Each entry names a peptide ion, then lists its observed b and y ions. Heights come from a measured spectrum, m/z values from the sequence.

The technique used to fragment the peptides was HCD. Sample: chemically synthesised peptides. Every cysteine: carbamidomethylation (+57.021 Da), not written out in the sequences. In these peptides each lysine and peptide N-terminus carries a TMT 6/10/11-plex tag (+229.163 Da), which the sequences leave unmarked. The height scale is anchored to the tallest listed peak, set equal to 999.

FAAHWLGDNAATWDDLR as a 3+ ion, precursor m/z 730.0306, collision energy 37
175.119 → 170 (y1);
288.203 → 829 (y2);
328.690 → 659 (b4 2+);
377.239 → 80 (b1);
403.230 → 190 (y3);
421.729 → 410 (b5 2+);
448.276 → 240 (b2);
478.271 → 140 (b6 2+);
506.782 → 70 (b7 2+);
518.257 → 30 (y4);
519.313 → 999 (b3);
564.295 → 140 (b8 2+);
621.317 → 120 (b9 2+);
656.372 → 919 (b4);
656.835 → 90 (b10 2+);
692.354 → 20 (b11 2+);
704.336 → 70 (y5);
805.384 → 110 (y6);
842.451 → 50 (b5);
876.421 → 150 (y7);
947.458 → 70 (y8);
955.535 → 20 (b6);
1061.501 → 110 (y9);
1176.528 → 40 (y10);
1233.549 → 210 (y11);
1346.634 → 90 (y12)

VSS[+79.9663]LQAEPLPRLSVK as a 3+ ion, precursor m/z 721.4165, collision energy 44
329.239 → 669 (b1);
376.276 → 929 (y1);
416.271 → 200 (b2);
464.811 → 190 (y6 2+);
475.344 → 220 (y2);
562.376 → 370 (y3);
569.879 → 999 (y8 2+);
675.460 → 290 (y4);
790.490 → 80 (y12 2+);
928.614 → 80 (y6);
1138.751 → 200 (y8);
1338.831 → 80 (y10)

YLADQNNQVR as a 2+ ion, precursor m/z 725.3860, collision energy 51
175.119 → 709 (y1);
274.187 → 120 (y2);
393.234 → 999 (b1);
402.246 → 80 (y3);
437.212 → 20 (y7 2+);
506.318 → 689 (b2);
516.289 → 60 (y4);
577.355 → 350 (b3);
630.332 → 30 (y5);
692.382 → 639 (b4);
758.390 → 160 (y6);
820.440 → 80 (b5);
934.483 → 30 (b6);
944.454 → 20 (y8);
1048.526 → 20 (b7);
1057.538 → 20 (y9)

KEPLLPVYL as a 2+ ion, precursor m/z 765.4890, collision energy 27
295.165 → 180 (y2);
463.807 → 70 (b4 2+);
491.286 → 390 (y4);
520.349 → 699 (b5 2+);
568.876 → 160 (b6 2+);
587.428 → 20 (b1);
618.410 → 999 (b7 2+);
699.942 → 639 (b8 2+);
716.471 → 70 (b2);
814.507 → 30 (y7);
926.608 → 60 (b4);
1039.692 → 400 (b5);
1235.813 → 60 (b7)